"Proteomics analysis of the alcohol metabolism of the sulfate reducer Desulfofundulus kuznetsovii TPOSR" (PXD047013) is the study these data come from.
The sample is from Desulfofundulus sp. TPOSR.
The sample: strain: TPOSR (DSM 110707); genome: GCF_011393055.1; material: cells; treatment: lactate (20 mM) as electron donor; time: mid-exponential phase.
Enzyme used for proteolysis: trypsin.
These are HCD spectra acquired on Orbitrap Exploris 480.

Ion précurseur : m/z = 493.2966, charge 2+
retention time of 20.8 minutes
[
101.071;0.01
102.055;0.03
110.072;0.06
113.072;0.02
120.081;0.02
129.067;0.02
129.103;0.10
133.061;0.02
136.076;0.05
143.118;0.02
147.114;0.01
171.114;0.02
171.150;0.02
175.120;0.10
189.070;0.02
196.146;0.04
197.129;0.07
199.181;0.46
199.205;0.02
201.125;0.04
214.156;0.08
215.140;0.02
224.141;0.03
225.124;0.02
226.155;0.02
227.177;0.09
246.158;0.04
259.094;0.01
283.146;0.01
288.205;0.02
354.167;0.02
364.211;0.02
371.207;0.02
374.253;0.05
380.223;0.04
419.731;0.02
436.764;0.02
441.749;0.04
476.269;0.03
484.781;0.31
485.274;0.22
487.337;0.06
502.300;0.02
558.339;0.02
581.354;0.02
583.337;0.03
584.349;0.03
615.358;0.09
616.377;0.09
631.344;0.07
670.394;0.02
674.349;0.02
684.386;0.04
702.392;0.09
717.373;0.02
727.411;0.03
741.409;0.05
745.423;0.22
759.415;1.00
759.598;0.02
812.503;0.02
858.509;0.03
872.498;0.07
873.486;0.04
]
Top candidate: LIGSGGVNLR [confident, 99%]
Chemical formula: C42H76N14O13
Explained intensity: 61%
Bond coverage: 9 of 9
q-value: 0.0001
Source protein: Ribonuclease G (SAMN02745219_01481, A0A1M6FIM5)
Position in protein: 449-458
Observed mass: 984.579 Da
Order not shown by the fragments: none
Labelled peaks: 143.118 [int. IG-CO]; 171.114 [int. IG]; 175.120 [y(1)+]; 199.181 [a(2)+]; 227.177 [b(2)+]; 288.205 [y(2)+]; 371.207 [y(8)-H2O++]; 484.781 [prec-NH3++]; 485.274 [b(6)+]; 558.339 [y(5)+]; 584.349 [b(7)+]; 615.358 [y(6)+]; 684.386 [y(7)-H2O+]; 702.392 [y(7)+]; 741.409 [y(8)-H2O+]; 759.415 [y(8)+]; 872.498 [y(9)+]